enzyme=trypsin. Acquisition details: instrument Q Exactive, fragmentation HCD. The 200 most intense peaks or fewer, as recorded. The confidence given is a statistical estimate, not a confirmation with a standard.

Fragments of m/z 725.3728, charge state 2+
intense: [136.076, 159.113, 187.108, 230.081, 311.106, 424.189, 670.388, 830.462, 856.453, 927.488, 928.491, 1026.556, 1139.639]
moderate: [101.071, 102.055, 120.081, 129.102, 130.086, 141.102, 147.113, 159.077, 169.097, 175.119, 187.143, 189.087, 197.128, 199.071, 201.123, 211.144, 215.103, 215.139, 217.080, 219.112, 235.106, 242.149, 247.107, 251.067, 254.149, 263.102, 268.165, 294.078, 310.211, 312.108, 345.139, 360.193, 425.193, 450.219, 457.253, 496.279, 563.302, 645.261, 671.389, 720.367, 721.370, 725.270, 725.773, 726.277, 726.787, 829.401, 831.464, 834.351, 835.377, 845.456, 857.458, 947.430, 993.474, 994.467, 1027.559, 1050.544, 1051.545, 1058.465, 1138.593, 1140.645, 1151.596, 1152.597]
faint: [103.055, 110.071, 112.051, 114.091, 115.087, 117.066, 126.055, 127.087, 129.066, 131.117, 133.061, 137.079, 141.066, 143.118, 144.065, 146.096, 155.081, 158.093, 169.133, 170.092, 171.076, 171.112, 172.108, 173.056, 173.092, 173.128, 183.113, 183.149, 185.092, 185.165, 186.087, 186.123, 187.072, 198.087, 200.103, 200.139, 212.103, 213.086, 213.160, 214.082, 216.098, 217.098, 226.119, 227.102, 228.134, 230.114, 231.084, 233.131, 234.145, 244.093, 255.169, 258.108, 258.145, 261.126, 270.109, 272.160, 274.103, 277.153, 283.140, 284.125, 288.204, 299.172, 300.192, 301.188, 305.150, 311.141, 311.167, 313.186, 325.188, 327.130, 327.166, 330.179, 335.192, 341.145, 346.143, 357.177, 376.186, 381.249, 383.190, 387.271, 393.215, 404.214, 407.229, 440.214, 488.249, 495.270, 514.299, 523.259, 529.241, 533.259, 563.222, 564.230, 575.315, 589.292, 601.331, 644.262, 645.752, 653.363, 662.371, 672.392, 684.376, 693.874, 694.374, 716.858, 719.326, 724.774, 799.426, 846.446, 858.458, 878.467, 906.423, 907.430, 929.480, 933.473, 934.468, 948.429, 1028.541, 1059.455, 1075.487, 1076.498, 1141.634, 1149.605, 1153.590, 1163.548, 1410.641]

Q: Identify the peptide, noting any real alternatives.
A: YM[Oxidation]LVAGEPGEVLR - secure, 99%

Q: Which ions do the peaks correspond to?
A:
  102.055 imm. E
  136.076 imm. Y
  137.079 imm. Y iso1
  158.093 y1-NH3
  175.119 y1
  228.134 internal-VAG
  247.107 b2-CH4SO
  258.108 internal-AGE
  284.125 internal-GEP
  288.204 y2
  311.106 b2
  312.108 b2 iso1
  341.145 internal-GEPG
  357.177 internal-VAGE
  360.193 b3-CH4SO
  383.190 internal-PGEV
  387.271 y3
  424.189 b3
  425.193 b3 iso1
  496.279 internal-PGEVL
  523.259 b4
  653.363 y6-NH3
  670.388 y6
  671.389 y6 iso1
  672.392 y6 iso2
  716.858 precursor-NH3++
  799.426 y7
  856.453 y8
  857.458 y8 iso1
  858.458 y8 iso2
  927.488 y9
  928.491 y9 iso1
  1026.556 y10
  1027.559 y10 iso1
  1139.639 y11
  1140.645 y11 iso1

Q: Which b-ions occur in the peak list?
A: b2, b3 and b4.

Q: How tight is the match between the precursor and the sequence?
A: That is an error of -1.6 ppm, since the calculated m/z is 725.3740.

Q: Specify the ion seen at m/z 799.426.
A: m/z 799.426, ion y7, the last 7 residues (EPGEVLR), charge 1+.